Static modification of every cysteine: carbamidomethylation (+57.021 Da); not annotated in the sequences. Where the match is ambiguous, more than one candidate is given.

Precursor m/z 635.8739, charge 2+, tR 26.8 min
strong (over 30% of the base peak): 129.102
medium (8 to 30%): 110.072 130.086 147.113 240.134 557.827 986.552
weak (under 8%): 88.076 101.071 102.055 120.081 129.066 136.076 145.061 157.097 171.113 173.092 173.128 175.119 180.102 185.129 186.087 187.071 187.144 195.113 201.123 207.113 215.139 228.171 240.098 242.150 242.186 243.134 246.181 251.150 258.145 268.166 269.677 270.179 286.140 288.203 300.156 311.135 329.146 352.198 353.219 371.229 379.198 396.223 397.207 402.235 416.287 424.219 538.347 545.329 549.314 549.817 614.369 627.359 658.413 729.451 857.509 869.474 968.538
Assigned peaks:
147.113	y1 +K
246.181	y2 +V
416.287	y4 +GL
545.329	y5 +E
658.413	y6 +I
729.451	y7 +A
857.509	y8 +Q
986.552	y9 +E
557.827	y10^2 +K
157.097	b1 +[Carbamyl]-I
130.086	y1-17
228.171	y2-18
968.538	y9-18
549.314	y10-17^2
268.166	b2-17
396.223	b3-18
397.207	b3-17
129.102	a1
627.359	p-17^2
171.113	internal GL
185.129	internal AI
187.071	internal EG
215.139	internal IE-28
240.134	internal KE-18
243.134	internal IE
258.145	internal KE
270.179	internal GLV
300.156	internal IEG
311.135	internal EQA-18
329.146	internal EQA
101.071	Imm-Q
102.055	Imm-E
549.817	y10-17^2+i
First choice: [Carbamyl]-IKEQAIEGLVK [90%]
PTMs: carbamylation on the N-terminus
Formula: C56H99N15O18
Monoisotopic mass: 1269.7293 Da
Share of listed intensity explained: 71%
Cleavages seen: 9 of 10
From protein: Trigger factor (tig, A0A191W2Z4)
Location: 286-296
Organism: Vibrio anguillarum
Order not shown by the fragments: G8-L9

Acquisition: In terms of species, the sample is from Vibrio anguillarum. For digestion, trypsin was used. The spectra come from Q Exactive, and fragmentation was by HCD.